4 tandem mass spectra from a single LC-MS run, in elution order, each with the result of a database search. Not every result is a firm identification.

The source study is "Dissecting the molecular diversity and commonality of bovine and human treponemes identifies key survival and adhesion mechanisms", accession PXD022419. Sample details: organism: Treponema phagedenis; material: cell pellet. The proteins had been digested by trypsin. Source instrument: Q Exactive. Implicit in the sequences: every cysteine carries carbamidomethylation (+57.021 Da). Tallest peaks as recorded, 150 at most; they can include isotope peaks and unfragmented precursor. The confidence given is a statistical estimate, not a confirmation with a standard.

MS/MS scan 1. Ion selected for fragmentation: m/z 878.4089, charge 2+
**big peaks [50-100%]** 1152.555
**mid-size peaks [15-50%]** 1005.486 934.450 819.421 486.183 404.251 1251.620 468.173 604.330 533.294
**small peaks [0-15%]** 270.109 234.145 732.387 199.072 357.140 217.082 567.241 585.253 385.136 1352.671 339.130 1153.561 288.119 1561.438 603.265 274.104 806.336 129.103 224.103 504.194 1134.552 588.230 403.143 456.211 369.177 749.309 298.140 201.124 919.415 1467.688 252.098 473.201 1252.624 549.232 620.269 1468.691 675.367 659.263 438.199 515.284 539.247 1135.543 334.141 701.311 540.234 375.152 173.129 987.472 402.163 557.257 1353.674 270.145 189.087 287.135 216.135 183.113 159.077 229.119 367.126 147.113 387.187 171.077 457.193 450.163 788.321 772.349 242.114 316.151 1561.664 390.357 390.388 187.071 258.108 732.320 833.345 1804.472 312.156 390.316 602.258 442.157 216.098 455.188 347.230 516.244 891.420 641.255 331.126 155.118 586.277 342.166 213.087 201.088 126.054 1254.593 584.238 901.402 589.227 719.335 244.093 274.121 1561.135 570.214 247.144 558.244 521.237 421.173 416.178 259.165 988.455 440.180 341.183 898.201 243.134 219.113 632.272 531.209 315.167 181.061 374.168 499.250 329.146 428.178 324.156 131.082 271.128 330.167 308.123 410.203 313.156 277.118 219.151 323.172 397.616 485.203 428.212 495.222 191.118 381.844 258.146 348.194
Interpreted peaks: no assignments
Candidate sequences: no confident match
A peptide near this m/z would explain some peaks: ESADTVFADSGAAEGISK [z=2] - y(1) 147.113, b(2) 217.082, y(2) 234.145, b(3) 288.119, y(3) 347.230, b(4) 403.143, y(4) 404.251, b(5) 504.194, y(5) 533.294, b(6) 603.265, y(6) 604.330, y(7) 675.367, y(8) 732.387, y(9) 819.421, y(10) 934.450, y(11) 1005.486, y(12) 1152.555, y(13) 1251.620, y(14) 1352.671, y(15) 1467.688

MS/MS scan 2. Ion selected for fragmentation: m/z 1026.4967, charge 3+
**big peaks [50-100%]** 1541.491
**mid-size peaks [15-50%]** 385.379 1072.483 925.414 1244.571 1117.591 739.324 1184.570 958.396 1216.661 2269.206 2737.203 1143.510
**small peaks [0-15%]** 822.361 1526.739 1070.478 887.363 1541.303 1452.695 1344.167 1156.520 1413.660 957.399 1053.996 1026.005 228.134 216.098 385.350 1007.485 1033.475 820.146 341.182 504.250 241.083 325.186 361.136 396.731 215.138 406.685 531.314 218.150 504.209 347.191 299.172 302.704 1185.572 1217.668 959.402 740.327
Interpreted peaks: no assignments
Candidate sequences: no confident match

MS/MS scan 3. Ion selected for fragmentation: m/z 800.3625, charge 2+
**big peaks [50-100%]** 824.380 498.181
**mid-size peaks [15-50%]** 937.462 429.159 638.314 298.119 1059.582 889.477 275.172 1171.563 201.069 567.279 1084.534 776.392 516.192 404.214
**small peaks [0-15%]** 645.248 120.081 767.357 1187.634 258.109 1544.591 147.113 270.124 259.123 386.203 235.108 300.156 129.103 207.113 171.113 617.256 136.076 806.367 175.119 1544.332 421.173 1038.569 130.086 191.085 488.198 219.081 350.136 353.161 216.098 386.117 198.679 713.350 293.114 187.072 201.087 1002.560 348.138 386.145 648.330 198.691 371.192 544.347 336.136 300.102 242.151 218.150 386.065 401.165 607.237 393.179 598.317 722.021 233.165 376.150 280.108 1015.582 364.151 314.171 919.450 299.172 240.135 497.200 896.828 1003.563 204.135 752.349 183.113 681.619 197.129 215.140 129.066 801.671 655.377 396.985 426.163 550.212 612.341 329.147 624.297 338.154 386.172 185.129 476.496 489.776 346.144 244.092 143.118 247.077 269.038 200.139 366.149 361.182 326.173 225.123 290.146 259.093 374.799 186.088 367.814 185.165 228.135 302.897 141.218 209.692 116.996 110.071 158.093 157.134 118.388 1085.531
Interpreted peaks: no assignments
Candidate sequences: no confident match

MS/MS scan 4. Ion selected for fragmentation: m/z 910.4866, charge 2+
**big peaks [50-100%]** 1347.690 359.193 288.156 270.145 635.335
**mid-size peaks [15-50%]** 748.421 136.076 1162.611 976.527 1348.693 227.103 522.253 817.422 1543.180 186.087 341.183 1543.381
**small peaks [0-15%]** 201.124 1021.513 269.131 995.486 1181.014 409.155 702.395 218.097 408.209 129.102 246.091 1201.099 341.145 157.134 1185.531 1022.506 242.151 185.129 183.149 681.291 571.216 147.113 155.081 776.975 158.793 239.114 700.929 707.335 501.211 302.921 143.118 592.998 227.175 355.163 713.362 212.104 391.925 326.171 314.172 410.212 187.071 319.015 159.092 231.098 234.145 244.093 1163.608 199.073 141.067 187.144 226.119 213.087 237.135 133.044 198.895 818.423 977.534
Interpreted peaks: no assignments
Candidate sequences: no reliable match
A peptide near this m/z would explain some peaks: SSLAIGQWEVILNSSSK [z=2] - y(1) 147.113, y(2) 234.145, b(3) 288.156, b(4) 359.193, y(4) 408.209, y(5) 522.253, y(6) 635.335, y(7) 748.421, y(9) 976.527, y(10) 1162.611, y(12) 1347.690